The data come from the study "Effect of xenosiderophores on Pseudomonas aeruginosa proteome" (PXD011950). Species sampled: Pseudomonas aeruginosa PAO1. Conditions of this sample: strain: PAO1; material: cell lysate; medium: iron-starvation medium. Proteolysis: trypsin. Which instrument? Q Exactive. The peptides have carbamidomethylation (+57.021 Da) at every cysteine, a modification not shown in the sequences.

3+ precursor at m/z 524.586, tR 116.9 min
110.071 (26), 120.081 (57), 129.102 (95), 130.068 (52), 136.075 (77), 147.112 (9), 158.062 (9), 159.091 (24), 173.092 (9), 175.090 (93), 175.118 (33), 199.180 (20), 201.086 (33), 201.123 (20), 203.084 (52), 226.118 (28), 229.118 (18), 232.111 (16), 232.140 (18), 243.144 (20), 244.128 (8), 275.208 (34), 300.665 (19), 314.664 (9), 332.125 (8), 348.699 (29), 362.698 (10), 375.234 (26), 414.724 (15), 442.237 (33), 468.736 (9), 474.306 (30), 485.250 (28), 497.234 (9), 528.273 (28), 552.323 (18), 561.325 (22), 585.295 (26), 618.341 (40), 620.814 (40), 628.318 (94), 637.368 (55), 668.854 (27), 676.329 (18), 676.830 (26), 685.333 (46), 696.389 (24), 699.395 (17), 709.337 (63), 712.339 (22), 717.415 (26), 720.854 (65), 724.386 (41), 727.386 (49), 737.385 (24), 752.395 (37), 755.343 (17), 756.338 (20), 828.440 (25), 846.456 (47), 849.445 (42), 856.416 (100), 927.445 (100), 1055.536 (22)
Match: MAEANKAFSHYRF, 0.99
Molecular formula: C71H102N20O19S
Calculated mass: 1570.7351 Da
Protein: Small ribosomal subunit protein uS7 (rpsG, Q9HWD1)
Residues the ladder does not order: S9-H10, Y11-F13
Annotated peaks:
- 485.250: y3
- 709.337: y5
- 856.416: y6
- 927.445: y7
- 1055.536: y8
- 528.273: y8++
- 585.295: y9++
- 620.814: y10++
- 685.333: y11++
- 720.854: y12++
- 203.084: b2
- 332.125: b3
- 676.329: y11-H2O++
- 712.339: y12-NH3++
- 175.090: a2
- 173.092: internal AE-CO
- 201.086: internal AE
- 243.144: internal NK
- 110.071: immonium H
- 120.081: immonium F
- 136.075: immonium Y
- 676.830: y11-H2O++ iso1
Probable co-eluting peptide: VHRPAYPDYVSIR (3+, m/z 524.95): y1 175.118, y3 375.234, b5 561.325, y5 637.368, b6 724.386, y6 752.395, y7 849.445